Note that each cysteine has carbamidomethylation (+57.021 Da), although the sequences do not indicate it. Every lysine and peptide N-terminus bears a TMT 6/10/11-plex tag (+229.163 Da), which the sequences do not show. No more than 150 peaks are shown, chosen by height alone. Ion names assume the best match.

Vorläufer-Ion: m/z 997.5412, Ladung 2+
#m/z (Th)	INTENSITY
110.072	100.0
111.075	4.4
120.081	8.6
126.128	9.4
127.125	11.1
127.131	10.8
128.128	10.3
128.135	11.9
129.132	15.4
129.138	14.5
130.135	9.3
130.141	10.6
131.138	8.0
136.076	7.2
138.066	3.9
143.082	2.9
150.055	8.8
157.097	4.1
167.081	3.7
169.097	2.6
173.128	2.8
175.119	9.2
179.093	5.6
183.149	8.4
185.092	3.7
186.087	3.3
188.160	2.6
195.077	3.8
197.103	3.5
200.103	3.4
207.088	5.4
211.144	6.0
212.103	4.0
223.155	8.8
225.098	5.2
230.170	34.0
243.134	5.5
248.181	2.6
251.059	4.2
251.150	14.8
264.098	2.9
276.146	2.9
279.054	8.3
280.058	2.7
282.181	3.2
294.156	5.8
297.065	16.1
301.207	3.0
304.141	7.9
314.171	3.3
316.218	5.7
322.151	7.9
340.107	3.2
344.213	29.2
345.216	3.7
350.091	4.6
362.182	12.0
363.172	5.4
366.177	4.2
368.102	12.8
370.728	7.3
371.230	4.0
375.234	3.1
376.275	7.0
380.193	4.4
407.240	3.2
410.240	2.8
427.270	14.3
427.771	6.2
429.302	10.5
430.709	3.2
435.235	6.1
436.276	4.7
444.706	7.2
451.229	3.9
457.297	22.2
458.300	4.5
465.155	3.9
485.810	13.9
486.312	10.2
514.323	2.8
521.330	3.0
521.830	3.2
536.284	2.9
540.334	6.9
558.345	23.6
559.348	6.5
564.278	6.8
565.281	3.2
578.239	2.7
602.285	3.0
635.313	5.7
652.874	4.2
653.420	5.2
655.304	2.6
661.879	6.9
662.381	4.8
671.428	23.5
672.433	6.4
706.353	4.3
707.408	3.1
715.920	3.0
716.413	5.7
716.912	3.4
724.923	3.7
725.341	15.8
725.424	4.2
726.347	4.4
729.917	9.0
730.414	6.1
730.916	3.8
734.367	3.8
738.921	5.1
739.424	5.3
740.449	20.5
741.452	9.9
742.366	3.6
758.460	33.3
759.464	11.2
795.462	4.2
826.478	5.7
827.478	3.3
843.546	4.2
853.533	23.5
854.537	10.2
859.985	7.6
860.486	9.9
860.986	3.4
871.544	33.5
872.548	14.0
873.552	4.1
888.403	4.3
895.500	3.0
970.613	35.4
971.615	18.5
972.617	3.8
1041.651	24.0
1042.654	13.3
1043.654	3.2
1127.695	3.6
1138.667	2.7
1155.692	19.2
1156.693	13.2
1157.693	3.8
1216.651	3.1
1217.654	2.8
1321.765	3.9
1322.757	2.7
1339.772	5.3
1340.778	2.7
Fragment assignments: 110.072 H immonium, 111.075 H immonium isotope, 126.128 tag reporter, 127.125 tag reporter, 127.131 tag reporter, 128.128 tag reporter, 128.135 tag reporter, 129.132 tag reporter, 129.138 tag reporter, 130.135 tag reporter, 130.141 tag reporter, 131.138 tag reporter, 143.082 int(AA), 157.097 int(PS-CO), 167.081 int(PS-H2O), 185.092 int(PS), 186.087 int(AN), 197.103 int(SH-CO), 207.088 int(SH-H2O), 212.103 int(NP), 223.155 int(HL-CO), 225.098 int(SH), 230.170 tag ion, 243.134 int(LE), 251.150 int(HL), 304.141 int(PSH-H2O), 314.171 int(LEA), 316.218 a1, 322.151 int(PSH), 344.213 b1, 345.216 b1 isotope, 362.182 int(HLE-H2O), 371.230 int(SLVA), 380.193 int(HLE), 429.302 a2, 435.235 int(PSHL), 451.229 int(HLEA), 457.297 b2, 458.300 b2 isotope, 540.334 b3-H2O, 558.345 b3, 559.348 b3 isotope, 564.278 int(PSHLE), 565.281 int(PSHLE) isotope, 635.313 int(PSHLEA), 653.420 b4-H2O, 655.304 y6, 671.428 b4, 672.433 b4 isotope, 729.917 b12-H2O++, 730.414 b12-H2O++ isotope, 730.916 b12-H2O++ 2nd isotope, 738.921 b12++, 739.424 b12++ isotope, 740.449 b5-H2O, 741.452 b5-H2O isotope, 758.460 b5, 759.464 b5 isotope, 795.462 b13++, 843.546 a6, 853.533 b6-H2O, 854.537 b6-H2O isotope, 859.985 b14++, 860.486 b14++ isotope, 860.986 b14++ 2nd isotope, 871.544 b6, 872.548 b6 isotope, 873.552 b6 2nd isotope, 895.500 b15++, 970.613 b7, 971.615 b7 isotope, 972.617 b7 2nd isotope, 1041.651 b8, 1042.654 b8 isotope, 1043.654 b8 2nd isotope, 1127.695 a9, 1138.667 b9-NH3, 1155.692 b9, 1156.693 b9 isotope, 1157.693 b9 2nd isotope, 1321.765 b11-H2O, 1322.757 b11-H2O isotope, 1339.772 b11, 1340.778 b11 isotope
Rank 1: NITLSLVANPSHLEAAD
Confidence in the match: 99%
PTMs: only the fixed ones
Chemical formula: C84[13C]4H145N22[15N]O29
Mass error: -0.2 ppm
Taxon: Mus musculus
Precursor neutral mass: 1993.068 Da
Cleavage: one end was not made by the enzyme
Order not fixed by the main ion series: P10-S11, A16-D17

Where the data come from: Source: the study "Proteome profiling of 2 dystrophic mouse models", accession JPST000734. This sample is of Mus musculus origin. Recorded for this sample: strain: C57BL/6 background; material: tibialis anterior muscle; health: mixed: healthy and Duchenne muscular dystrophy models; multiplexed genotypes: wild type, mdx, mdx52 (3 mice each); fraction: IEF fraction 56. The proteins had been digested by trypsin. Acquisition: HCD on Q Exactive.